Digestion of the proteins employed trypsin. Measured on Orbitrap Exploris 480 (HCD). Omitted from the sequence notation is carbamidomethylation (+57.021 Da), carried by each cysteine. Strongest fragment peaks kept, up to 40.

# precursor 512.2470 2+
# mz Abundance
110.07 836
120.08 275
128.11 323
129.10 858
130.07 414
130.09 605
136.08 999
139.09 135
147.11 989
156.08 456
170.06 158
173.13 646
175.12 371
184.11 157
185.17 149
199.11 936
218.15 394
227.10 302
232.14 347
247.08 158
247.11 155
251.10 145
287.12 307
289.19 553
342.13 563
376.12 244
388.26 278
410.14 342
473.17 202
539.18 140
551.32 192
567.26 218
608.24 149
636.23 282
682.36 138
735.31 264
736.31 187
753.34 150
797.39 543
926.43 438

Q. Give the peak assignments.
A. 129.10 -> y1-18, 130.09 -> y1-17, 136.08 -> imm(Y), 147.11 -> y1, 199.11 -> a2, 218.15 -> y2, 227.10 -> b2, 247.08 -> internal DM, 289.19 -> y3, 342.13 -> b3, 376.12 -> internal EDM, 388.26 -> y4, 410.14 -> internal DMY, 473.17 -> b4, 539.18 -> internal EDMY, 551.32 -> y5, 608.24 -> a5, 636.23 -> b5, 682.36 -> y6, 735.31 -> b6, 797.39 -> y7, 926.43 -> y8

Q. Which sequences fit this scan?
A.
#1 PEDMYVAAK, probability 0.99

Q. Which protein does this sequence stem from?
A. Transferrin (692564, O97158), residues 76 to 84.

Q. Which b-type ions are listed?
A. b2, b3, b4, b5 and b6.